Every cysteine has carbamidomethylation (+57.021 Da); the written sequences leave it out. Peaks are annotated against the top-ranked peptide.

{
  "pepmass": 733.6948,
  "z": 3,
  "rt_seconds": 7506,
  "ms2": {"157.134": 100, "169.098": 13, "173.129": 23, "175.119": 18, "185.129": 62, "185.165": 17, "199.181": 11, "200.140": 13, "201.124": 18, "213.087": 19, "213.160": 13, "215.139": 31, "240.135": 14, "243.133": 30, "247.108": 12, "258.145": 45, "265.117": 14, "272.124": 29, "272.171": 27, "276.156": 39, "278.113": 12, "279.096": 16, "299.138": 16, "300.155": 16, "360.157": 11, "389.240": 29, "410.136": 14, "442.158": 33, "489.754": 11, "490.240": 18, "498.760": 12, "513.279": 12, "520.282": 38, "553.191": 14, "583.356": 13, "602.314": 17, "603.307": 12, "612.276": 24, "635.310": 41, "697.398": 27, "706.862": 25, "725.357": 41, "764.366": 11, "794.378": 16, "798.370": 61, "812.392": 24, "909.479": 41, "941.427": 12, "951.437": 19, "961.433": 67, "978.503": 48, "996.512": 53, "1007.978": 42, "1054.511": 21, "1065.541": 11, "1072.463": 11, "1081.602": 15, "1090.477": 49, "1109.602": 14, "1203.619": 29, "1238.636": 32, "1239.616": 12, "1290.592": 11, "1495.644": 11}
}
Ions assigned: y2 (276.156) | y3 (389.240) | y4 (520.282) | y5 (635.310) | y6 (798.370) | y7 (961.433) | y8 (1090.477) | y10 (1290.592) | y15^2 (951.437) | y16^2 (1007.978) | b2 (185.129) | b5 (583.356) | b6 (697.398) | b8 (909.479) | b9 (996.512) | b9^2 (498.760) | b10 (1109.602) | b11 (1238.636) | y2-18 (258.145) | y8-18 (1072.463) | b9-18 (978.503) | b9-18^2 (489.754) | a2 (157.134) | a10 (1081.602) | int SL-28 (173.129) | int SL (201.124) | int PD (213.087) | int IE-28 (215.139) | int IE (243.133) | int YD (279.096) | int DML (360.157) | int YDM (410.136) | int IERN (513.279)
Possible identities:
1. ALIERNPDSLEYYDMLEK 99%
Calculated mass: 2198.0565 Da; Backbone bonds with an ion: 13 of 17; Organism: Caenorhabditis elegans; Precursor neutral mass: 2198.063 Da; Order not shown by the fragments: A1-L2, E4-R5, P7-D8, E17-K18

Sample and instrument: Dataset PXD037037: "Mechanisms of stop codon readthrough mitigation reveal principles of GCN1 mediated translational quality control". The study covers Caenorhabditis elegans and Homo sapiens. Proteins were cut into peptides with trypsin. Fragmentation was carried out by HCD, with Q Exactive HF as the instrument.